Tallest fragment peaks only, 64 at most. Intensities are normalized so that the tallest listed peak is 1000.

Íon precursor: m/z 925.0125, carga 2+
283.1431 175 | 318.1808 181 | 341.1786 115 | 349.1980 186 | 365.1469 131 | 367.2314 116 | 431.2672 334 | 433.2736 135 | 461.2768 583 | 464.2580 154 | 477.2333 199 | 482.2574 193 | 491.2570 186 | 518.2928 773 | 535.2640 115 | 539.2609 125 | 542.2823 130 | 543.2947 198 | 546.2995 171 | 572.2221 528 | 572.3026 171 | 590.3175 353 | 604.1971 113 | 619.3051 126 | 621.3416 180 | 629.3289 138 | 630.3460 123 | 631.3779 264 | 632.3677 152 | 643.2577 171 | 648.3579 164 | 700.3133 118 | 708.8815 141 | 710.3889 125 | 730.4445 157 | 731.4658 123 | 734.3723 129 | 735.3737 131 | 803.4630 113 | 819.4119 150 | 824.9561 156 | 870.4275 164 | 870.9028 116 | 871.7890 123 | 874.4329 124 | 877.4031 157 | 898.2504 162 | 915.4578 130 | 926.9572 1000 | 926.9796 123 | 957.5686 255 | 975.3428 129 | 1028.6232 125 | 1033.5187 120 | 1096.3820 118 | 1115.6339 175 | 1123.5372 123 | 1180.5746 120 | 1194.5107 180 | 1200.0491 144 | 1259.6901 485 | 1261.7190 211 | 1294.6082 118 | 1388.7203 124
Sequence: VTFLEGSSALNVLSLNGK, probability 99%
Modified residues: none
Calculated monoisotopic mass: 1847.9993 Da
Precursor mass error: +6.0 ppm
Cleavages seen: 11 of 17
Species: Homo sapiens
Observed mass: 1848.010 Da
Cleavage: one end was not made by the enzyme
Ion assignments:
283.1431 175 (?) | 318.1808 181 (y3) | 341.1786 115 (?) | 349.1980 186 (?) | 365.1469 131 (?) | 367.2314 116 (?) | 431.2672 334 (y4) | 433.2736 135 (?) | 461.2768 583 (b4) | 464.2580 154 (?) | 477.2333 199 (?) | 482.2574 193 (?) | 491.2570 186 (?) | 518.2928 773 (y5) | 535.2640 115 (?) | 539.2609 125 (?) | 542.2823 130 (?) | 543.2947 198 (?) | 546.2995 171 (?) | 572.2221 528 (?) | 572.3026 171 (b5-H2O) | 590.3175 353 (b5) | 604.1971 113 (?) | 619.3051 126 (?) | 621.3416 180 (y13-H2O++) | 629.3289 138 (b6-H2O) | 630.3460 123 (y13++) | 631.3779 264 (y6) | 632.3677 152 (?) | 643.2577 171 (?) | 648.3579 164 (?) | 700.3133 118 (?) | 708.8815 141 (?) | 710.3889 125 (?) | 730.4445 157 (y7) | 731.4658 123 (?) | 734.3723 129 (b7) | 735.3737 131 (?) | 803.4630 113 (?) | 819.4119 150 (?) | 824.9561 156 (y16++) | 870.4275 164 (?) | 870.9028 116 (?) | 871.7890 123 (?) | 874.4329 124 (b9-H2O) | 877.4031 157 (?) | 898.2504 162 (?) | 915.4578 130 (?) | 926.9572 1000 (?) | 926.9796 123 (?) | 957.5686 255 (y9) | 975.3428 129 (?) | 1028.6232 125 (y10) | 1033.5187 120 (?) | 1096.3820 118 (?) | 1115.6339 175 (y11) | 1123.5372 123 (?) | 1180.5746 120 (?) | 1194.5107 180 (?) | 1200.0491 144 (?) | 1259.6901 485 (y13) | 1261.7190 211 (?) | 1294.6082 118 (?) | 1388.7203 124 (y14)

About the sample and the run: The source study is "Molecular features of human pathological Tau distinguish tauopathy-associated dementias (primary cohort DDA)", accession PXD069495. The sample was prepared from Homo sapiens. The sample: material: cerebral cortex; clinical group: chronic traumatic encephalopathy; extract: sarkosyl-insoluble fraction. The protease here was trypsin. Acquisition was done on timsTOF Pro.